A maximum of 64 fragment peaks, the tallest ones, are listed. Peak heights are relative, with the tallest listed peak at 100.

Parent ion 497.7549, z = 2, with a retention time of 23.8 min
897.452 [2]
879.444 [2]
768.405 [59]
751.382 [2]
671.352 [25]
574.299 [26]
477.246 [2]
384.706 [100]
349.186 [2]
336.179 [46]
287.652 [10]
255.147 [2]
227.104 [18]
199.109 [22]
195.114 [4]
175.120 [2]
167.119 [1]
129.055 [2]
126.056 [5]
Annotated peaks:
  175.120 y1
  349.186 y3
  477.246 y4
  574.299 y5
  287.652 y5^2+
  671.352 y6
  336.179 y6^2+
  768.405 y7
  384.706 y7^2+
  897.452 y8
  227.104 b2
  751.382 y7-NH3
  879.444 y8-H2O
  199.109 a2
  167.119 int PP-CO
  195.114 int PP
Top hit: PEPPPQSSR (prob. 0.99)
PTMs: none
Chemical formula: C42H67N13O15
Species: Homo sapiens
Precursor neutral mass: 993.495 Da

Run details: Sample from Homo sapiens. Spectra were acquired by HCD fragmentation.